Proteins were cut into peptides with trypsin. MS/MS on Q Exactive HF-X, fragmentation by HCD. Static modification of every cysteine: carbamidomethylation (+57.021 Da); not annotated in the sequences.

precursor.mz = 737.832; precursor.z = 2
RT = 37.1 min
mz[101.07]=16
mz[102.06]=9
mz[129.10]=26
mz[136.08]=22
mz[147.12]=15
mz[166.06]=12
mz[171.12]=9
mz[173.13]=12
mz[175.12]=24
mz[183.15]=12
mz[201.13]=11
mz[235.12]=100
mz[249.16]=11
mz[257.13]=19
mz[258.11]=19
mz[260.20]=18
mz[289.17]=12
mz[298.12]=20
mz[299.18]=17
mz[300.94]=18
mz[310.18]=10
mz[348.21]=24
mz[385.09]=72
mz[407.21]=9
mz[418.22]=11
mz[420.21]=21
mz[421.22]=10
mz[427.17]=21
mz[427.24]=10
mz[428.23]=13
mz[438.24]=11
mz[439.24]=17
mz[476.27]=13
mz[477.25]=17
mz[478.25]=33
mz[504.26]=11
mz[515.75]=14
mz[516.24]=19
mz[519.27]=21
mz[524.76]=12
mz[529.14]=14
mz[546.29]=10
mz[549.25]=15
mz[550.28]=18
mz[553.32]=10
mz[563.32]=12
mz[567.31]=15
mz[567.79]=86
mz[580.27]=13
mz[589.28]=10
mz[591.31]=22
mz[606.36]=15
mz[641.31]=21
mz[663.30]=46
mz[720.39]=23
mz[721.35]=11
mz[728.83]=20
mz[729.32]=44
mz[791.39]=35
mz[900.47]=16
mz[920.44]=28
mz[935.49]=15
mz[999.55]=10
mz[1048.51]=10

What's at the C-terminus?
That is arginine (R).

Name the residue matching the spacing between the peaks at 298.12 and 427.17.
A difference of 129.05 is observed; it matches glutamate (E), residue mass 129.04.

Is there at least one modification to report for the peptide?
Yes, namely cyclisation to pyroglutamate on the N-terminus.

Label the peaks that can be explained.
immonium Q = 101.07 | immonium E = 102.06 | y1 = 175.12 | y2 = 289.17 | b2 = 298.12 | y3 = 420.21 | b3 = 427.17 | y8-H2O²⁺ = 515.75 | y8-NH3²⁺ = 516.24 | y8²⁺ = 524.76 | y4 = 549.25 | y9-H2O²⁺ = 580.27 | y9²⁺ = 589.28 | y5 = 663.30 | p-H2O²⁺ = 728.83 | p-NH3²⁺ = 729.32 | y6 = 791.39 | y7 = 920.44

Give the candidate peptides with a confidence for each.
1. [Gln->pyro-Glu]-QWEQEKNEMNR, 0.99

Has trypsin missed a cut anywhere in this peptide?
No cut occurred after K6, so the count is 1.

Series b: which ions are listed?
b2 and b3.

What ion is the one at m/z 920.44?
m/z 920.44 is assigned as y7, that is, the last 7 residues (EKNEMNR), charge 1+.